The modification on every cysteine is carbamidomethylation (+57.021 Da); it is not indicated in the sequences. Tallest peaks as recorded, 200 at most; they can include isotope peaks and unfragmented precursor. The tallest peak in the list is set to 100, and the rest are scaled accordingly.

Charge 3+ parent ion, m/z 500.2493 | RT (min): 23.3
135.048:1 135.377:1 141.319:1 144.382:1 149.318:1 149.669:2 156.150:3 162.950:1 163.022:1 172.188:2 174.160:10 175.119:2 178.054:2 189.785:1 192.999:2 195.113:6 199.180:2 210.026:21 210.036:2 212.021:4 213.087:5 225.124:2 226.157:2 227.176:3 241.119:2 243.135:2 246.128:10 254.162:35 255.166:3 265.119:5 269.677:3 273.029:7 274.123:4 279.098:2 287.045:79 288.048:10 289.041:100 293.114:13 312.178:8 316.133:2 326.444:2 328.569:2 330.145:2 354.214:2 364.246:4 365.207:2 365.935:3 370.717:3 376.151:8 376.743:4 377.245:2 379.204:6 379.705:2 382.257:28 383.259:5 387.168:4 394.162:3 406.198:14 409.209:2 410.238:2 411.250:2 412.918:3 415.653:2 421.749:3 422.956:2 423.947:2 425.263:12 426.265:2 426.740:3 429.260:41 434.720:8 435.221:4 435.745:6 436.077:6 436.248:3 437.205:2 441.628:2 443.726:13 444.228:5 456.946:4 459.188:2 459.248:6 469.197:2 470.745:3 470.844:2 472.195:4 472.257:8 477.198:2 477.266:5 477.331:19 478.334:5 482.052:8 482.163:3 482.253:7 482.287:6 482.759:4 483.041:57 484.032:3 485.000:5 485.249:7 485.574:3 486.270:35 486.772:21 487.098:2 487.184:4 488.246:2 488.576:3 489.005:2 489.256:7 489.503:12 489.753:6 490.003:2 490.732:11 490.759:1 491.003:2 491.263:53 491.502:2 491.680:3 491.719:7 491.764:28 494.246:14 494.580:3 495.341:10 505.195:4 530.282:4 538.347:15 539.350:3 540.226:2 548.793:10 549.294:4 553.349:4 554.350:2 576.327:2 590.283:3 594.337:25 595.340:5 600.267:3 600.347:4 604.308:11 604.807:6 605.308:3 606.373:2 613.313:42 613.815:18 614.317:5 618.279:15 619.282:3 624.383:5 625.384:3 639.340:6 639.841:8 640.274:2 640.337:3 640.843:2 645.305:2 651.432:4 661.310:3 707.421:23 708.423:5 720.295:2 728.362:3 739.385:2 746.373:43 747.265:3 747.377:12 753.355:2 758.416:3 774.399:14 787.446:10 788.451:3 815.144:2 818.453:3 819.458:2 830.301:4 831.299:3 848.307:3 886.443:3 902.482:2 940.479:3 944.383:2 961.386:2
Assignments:
- y10²⁺, 613.31
- y10²⁺ M+1, 613.82
- y4, 538.35
- precursor-H2O³⁺, 494.25
- y3, 425.26
- y10-H2O²⁺, 604.31
- a2, 246.13
- y9²⁺, 548.79
- y2, 312.18
- y10-H2O²⁺ M+1, 604.81
- y10²⁺ M+2, 614.32
- y6²⁺, 376.74
- b7-H2O, 830.30
- b2, 274.12
- y9²⁺ M+1, 549.29
- y5, 651.43
- b7-H2O M+1, 831.30
- b6, 747.27
- b7, 848.31
- precursor-H2O³⁺ M+1, 494.58
- y10-H2O²⁺ M+2, 605.31
- y4²⁺, 269.68
- y4 M+1, 539.35
- y6²⁺ M+1, 377.25
- y3 M+1, 426.27
- y10³⁺, 409.21
- y1, 175.12
Suggested sequence: CIEDNDTIIIHR (90%)
Monoisotopic mass: 1497.7246 Da | Precursor error: +1.0 ppm | Bond coverage: 8 of 11 | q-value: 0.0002

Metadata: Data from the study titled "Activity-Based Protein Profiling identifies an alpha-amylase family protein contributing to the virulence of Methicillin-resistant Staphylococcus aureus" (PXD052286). Sample: Staphylococcus aureus. Activity-based protein profiling was used to find active retaining glycosidases in methicillin-resistant Staphylococcus aureus as possible drug targets. Live USA300 JE2 cells were labelled with a cocktail of three biotinylated glycosidase probes or with DMSO vehicle, in three biological replicates, and the probe-bound proteins were enriched on streptavidin and identified by LC-MS/MS. Candidate enzymes were then tested by CRISPRi silencing for growth, biofilm formation and virulence. Experimental condition: strain: USA300 JE2; material: cells; medium: tryptic soy agar with 100 mM MgCl2; time: 24 h growth; extract: streptavidin enrichment of probe-labelled proteins. Proteins were subjected to digestion with trypsin. Setup: LTQ Orbitrap, CID.